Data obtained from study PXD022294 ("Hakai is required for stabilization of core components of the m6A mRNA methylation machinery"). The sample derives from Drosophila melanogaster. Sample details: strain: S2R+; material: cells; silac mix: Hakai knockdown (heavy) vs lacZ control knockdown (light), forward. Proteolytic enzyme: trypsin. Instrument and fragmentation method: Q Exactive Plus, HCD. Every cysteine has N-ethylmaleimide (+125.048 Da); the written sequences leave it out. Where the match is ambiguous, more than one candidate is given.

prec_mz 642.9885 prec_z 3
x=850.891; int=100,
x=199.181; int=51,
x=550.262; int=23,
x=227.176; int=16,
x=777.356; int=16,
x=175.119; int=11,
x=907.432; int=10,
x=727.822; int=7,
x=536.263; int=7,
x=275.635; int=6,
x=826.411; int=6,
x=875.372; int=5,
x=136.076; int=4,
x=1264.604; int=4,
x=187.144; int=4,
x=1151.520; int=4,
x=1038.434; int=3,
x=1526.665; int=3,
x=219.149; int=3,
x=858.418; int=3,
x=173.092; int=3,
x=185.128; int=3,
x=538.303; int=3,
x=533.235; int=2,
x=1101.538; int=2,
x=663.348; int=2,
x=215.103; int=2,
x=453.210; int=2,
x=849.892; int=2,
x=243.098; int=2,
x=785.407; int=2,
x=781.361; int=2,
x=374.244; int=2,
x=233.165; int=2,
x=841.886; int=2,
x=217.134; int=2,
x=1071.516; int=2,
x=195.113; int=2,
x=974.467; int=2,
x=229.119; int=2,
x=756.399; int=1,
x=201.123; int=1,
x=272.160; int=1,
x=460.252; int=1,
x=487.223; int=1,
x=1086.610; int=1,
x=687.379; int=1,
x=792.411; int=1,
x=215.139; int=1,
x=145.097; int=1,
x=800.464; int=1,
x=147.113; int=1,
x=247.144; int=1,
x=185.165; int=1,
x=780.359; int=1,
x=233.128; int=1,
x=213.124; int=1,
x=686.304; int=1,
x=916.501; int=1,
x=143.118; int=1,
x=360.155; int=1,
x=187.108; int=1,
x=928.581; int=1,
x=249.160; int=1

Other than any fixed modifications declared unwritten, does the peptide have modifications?
No modifications to list.

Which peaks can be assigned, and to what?
850.891 (y12 2+), 199.181 (a2), 550.262 (y4), 227.176 (b2), 777.356 (y11 2+), 175.119 (y1), 907.432 (y13 2+), 727.822 (y10 2+), 275.635 (y4 2+), 826.411 (y6), 136.076 (imm(Y)), 1264.604 (b9), 219.149 (internal-FV-CO), 533.235 (y4-NH3), 1101.538 (b8), 663.348 (y5), 453.210 (y3), 374.244 (b3), 841.886 (y12-H2O 2+), 247.144 (internal-FV)

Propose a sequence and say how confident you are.
LIFVCREDYLPYDR
Confidence in the match: 99%

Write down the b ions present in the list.
b2, b3, b8 and b9.

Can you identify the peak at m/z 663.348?
The ion y5 accounts for m/z 663.348: the last 5 residues (LPYDR), charge 1+.

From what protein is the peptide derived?
EG:22E5.5 protein (EG:22E5.5, Q7K7B5), residues 279 to 292 (shared; other genes: 2).